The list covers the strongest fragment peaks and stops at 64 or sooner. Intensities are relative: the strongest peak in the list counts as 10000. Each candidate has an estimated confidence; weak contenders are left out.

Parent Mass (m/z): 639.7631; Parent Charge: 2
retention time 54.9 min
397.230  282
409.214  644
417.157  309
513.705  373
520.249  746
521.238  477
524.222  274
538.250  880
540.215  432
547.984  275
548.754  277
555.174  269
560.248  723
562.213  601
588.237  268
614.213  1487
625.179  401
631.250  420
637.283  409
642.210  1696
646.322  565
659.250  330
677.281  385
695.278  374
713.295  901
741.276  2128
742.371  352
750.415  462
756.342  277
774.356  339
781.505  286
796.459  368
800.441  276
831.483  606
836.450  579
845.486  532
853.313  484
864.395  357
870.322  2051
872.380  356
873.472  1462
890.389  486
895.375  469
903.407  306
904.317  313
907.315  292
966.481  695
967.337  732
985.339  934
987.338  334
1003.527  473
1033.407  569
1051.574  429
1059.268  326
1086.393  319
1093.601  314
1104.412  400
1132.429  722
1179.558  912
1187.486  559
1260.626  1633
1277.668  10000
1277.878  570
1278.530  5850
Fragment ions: y(3) +DFK at 409.21 | y(4) +E at 538.25 | y(6) +LV at 750.42 | b(5) at 642.21 | b(6) +V at 741.28 | b(7) +E at 870.32 | b(8) +D at 985.34 | b(9) +F at 1132.43 | y(4)-H2O at 520.25 | b(5)-NH3 at 625.18 | b(6)-CH4SO at 677.28 | b(7)-NH3 at 853.31 | b(8)-H2O at 967.34 | a(5) at 614.21 | precursor-NH3^2+ at 631.25 | precursor at 1278.53
Candidate: NM[+15.9949]QDLVEDFK, carrying an aluminium ion in place of three protons (+23.958 Da) at an undetermined site
Posterior probability: 90%
Competing matches: nothing close
Observed mass: 1277.512 Da

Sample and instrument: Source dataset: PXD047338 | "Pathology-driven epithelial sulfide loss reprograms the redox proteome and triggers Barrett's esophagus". Taxonomy: Homo sapiens. Peptides were produced with trypsin as the protease. Source instrument: timsTOF Pro 2.